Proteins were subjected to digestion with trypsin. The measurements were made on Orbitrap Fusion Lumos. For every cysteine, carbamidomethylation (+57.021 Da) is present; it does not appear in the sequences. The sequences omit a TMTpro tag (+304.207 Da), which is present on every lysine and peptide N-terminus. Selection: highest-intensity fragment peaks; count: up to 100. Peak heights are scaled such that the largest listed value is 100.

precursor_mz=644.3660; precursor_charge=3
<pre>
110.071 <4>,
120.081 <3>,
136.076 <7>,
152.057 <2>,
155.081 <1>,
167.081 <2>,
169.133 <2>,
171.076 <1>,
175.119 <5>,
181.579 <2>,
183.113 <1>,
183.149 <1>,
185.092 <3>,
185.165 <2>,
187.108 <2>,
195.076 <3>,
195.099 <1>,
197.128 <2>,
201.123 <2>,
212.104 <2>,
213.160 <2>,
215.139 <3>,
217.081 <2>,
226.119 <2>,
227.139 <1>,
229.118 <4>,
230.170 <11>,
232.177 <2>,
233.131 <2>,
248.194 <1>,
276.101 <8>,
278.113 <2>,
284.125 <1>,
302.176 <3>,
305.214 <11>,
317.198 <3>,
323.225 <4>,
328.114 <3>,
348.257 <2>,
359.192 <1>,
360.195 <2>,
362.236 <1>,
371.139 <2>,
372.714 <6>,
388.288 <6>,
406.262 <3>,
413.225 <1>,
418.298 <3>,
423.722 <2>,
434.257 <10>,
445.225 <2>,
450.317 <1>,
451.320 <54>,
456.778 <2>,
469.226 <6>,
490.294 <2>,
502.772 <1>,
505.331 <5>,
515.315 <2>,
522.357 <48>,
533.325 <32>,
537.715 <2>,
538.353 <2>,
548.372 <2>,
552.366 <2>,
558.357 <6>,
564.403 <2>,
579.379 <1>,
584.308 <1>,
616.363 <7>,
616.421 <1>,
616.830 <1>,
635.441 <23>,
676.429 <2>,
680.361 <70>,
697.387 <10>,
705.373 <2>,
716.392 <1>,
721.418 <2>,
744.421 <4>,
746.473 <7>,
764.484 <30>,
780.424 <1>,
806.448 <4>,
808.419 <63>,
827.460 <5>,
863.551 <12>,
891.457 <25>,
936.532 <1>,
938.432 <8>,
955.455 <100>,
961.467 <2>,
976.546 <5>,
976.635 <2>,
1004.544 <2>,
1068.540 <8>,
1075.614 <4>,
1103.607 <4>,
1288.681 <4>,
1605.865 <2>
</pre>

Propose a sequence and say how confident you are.
EVM[+15.9949]QM[+15.9949]LVELAK
Probability: 0.99

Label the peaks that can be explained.
mz,ion
451.320,y1
522.357,y2
635.441,y3
764.484,y4
863.551,y5
976.635,y6
434.257,b1
533.325,b2
680.361,b3
808.419,b4
955.455,b5
1068.540,b6
746.473,y4-H2O
515.315,b2-H2O
616.363,b3-CH4SO
744.421,b4-CH4SO
891.457,b5-CH4SO
938.432,b5-NH3
1004.544,b6-CH4SO
1103.607,b7-CH4SO
406.262,a1
505.331,a2
780.424,a4
185.165,int LV-CO
201.123,int VE-CO
213.160,int LV
229.118,int VE
276.101,int M[+15.9949]Q
360.195,int M[+15.9949]LV
305.214,cleaved tag

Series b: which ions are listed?
b1, b2, b3, b4, b5 and b6.